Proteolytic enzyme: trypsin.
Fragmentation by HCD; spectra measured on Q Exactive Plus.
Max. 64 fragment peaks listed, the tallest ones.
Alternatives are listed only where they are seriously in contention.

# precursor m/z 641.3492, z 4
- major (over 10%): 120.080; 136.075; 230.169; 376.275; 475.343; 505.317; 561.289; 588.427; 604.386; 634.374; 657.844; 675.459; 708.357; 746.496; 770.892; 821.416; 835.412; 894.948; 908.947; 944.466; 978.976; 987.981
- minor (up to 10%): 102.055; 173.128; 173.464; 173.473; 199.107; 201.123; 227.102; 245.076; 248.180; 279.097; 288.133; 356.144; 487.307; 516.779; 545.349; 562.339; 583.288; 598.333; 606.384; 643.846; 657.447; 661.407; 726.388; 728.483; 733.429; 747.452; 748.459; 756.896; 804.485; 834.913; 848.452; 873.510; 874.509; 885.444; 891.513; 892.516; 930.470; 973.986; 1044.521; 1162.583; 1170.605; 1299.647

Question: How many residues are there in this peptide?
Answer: 19 residues long.

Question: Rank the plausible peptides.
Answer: {"(+229.16)-AMEFPARPGQPEEFASLVK(+229.16)": "99%"}

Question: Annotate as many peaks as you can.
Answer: 102.055 immonium E, 120.080 immonium F, 173.128 internal-SL-28, 199.107 internal-PE-28, 201.123 internal-SL, 227.102 internal-PE, 230.169 cleaved tag, 356.144 internal-PEE, 376.275 y1, 475.343 y2, 516.779 b7^2+, 561.289 b3, 588.427 y3, 657.447 y4-18, 657.844 b10^2+, 675.459 y4, 708.357 b4, 728.483 y5-18, 746.496 y5, 770.892 b12^2+, 835.412 b13^2+, 908.947 b14^2+, 944.466 b15^2+, 978.976 b16-18^2+, 987.981 b16^2+, 1044.521 b17^2+

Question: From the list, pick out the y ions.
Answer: y1, y2, y3, y4 and y5.

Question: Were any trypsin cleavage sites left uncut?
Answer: Zero missed sites.

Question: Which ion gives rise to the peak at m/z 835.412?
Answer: For m/z 835.412, the assignment is b13^2+: the first 13 residues (AMEFPARPGQPEE), charge 2+.